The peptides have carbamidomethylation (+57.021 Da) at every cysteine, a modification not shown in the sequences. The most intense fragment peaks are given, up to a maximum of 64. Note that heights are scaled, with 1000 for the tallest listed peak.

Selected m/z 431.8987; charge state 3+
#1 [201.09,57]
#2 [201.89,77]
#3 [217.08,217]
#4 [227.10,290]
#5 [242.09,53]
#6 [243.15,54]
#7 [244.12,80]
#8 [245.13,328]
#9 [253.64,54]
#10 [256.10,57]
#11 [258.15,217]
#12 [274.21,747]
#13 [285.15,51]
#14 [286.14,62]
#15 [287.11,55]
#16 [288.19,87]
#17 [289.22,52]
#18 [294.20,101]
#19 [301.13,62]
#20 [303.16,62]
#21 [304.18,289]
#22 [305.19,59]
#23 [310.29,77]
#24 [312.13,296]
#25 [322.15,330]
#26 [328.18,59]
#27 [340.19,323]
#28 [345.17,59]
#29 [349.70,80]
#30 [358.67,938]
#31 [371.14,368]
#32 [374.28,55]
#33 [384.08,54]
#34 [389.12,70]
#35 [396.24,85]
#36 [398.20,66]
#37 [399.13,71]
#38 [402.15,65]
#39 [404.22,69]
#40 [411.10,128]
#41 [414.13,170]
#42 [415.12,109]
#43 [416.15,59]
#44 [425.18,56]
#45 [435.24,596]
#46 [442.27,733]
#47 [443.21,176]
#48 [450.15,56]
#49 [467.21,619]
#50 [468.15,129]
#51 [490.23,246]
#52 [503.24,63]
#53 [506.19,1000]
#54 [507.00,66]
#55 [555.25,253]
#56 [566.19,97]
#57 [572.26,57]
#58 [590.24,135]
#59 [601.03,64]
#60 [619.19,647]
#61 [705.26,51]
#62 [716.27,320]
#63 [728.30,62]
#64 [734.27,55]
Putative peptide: GVKIESNVYER (confidence 0.99)
Elemental formula: C56H92N16O19
Calculated monoisotopic mass: 1292.6725 Da
Precursor mass error: +1.4 ppm
Matched intensity: 18%
Source protein: Nitrogen regulatory PII-like protein (nrgB, Q07428)
Protein positions: 52-62
Taxon: Bacillus subtilis
Neutral mass: 1292.674 Da
Annotation:
- b(3), 285.15
- y(2)-H2O, 286.14
- y(2), 304.18
- b(4), 398.20
- b(8)++, 414.13
- y(3), 467.21
- y(3) isotope, 468.15
- y(4), 566.19
- y(10)++, 619.19
- b(7), 728.30

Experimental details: Sample source (organism): Bacillus subtilis subsp. subtilis NCIB 3610 = ATCC 6051 = DSM 10. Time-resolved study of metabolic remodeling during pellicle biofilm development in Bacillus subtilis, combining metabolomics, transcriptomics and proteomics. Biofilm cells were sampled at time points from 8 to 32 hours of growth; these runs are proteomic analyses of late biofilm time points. Sample conditions: strain: NCIB 3610; material: pellicle biofilm cells; time: 32 h. Cleavage enzyme: trypsin. Fragmentation mode: HCD. MS2 resolution: low (0.5 m/z tolerance).